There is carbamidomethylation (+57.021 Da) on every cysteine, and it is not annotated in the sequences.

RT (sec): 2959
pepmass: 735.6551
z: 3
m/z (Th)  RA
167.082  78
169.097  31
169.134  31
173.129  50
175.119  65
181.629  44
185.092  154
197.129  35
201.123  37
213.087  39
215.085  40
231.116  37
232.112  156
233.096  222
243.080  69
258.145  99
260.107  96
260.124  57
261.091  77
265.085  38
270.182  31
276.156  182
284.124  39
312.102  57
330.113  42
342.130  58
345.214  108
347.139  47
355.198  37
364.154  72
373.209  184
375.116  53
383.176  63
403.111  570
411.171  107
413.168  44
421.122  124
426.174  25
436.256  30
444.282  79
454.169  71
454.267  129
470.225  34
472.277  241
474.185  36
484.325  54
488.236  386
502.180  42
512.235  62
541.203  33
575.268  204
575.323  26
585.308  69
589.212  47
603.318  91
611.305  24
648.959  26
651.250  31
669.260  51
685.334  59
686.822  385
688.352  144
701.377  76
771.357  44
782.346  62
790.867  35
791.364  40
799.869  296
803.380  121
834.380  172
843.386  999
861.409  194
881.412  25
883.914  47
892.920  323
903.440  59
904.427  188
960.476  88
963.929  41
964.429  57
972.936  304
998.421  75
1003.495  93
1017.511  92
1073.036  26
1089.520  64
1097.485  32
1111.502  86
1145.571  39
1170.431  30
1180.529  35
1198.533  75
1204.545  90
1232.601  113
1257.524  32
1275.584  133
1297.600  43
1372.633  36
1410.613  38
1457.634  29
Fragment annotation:
ion	m/z
y2	276.16
y4	488.24
y5	575.27
y6	688.35
y7	803.38
y8	904.43
y9	1017.51
y10	1145.57
y11	1232.60
y12++	685.33
y14++	771.36
y15++	799.87
y16++	843.39
y17++	892.92
y18++	972.94
y18+++	648.96
b2	261.09
b3	421.12
y2-H2O	258.15
y4-H2O	470.23
y15-H2O++	790.87
y15-NH3++	791.36
y16-H2O++	834.38
y17-H2O++	883.91
y18-H2O++	963.93
y18-NH3++	964.43
b2-H2O	243.08
b3-H2O	403.11
b4-H2O	502.18
b5-H2O	589.21
b11-H2O	1170.43
a2	233.10
internal SP-H2O	167.08
internal LS-CO	173.13
internal SP	185.09
internal LS	201.12
internal PD	213.09
internal CV-CO	232.11
internal CV	260.11
internal PDE	342.13
internal CVS	347.14
Plausible peptides:
1) EMCVSGGDHSQLTDLSPDEK | 0.99
Formula: C88H141N25O37S2 | Theoretical neutral mass: 2203.9362 Da | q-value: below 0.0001 | Residues the ladder does not order: E1-M2, G7-D8, P17-D18, E19-K20

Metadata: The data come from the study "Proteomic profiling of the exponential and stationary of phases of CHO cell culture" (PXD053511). Sample organism: Cricetulus griseus. Sample conditions: strain: CHO-K1GS (non-antibody producing); material: cell pellet; medium: CD FortiCHO with 4 mM L-glutamine; treatment: cycloheximide before harvest; dose: 100 µg/ml for 5 min; time: 96 h (exponential phase). Proteolytic enzyme: trypsin. Fragmentation by HCD; spectra measured on Orbitrap Eclipse.